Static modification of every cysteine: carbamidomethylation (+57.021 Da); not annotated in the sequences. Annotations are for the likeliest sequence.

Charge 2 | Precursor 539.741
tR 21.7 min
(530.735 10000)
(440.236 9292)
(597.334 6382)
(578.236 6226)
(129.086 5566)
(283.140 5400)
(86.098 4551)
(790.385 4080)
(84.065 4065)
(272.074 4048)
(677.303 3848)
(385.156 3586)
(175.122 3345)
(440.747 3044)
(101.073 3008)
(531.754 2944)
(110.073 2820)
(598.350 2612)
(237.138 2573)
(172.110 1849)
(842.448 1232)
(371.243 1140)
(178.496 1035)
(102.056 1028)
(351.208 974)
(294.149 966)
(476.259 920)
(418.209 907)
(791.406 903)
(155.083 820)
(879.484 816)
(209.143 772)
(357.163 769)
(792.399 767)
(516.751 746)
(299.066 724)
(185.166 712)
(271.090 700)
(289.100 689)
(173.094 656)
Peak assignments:
imm. L/I: 86.098
a1: 101.073
imm. E: 102.056
y1: 175.122
b2-H2O: 271.090
b2-NH3: 272.074
b2: 289.100
b3-NH3: 385.156
y3: 418.209
precursor-H2O++: 530.735
y4: 578.236
y5: 677.303
y6: 790.385
Peptide call: QCLVCNER
Confidence: 0.99
Mods: only the fixed ones
Formula: C41H71N15O15S2
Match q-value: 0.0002
Protein match: Transcriptional repressor NrdR (nrdR, P0A8D2)
Residues: 30-37
Neutral mass: 1077.467 Da
Order not shown by the fragments: Q1-C2, N6-E7

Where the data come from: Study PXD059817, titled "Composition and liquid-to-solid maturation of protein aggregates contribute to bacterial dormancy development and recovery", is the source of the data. Sampled organism(s): Escherichia coli. The sample: material: cells; extract: insoluble protein aggregates (detergent-washed pellet). Digestion of the proteins employed trypsin. The instrument used was Q Exactive HF.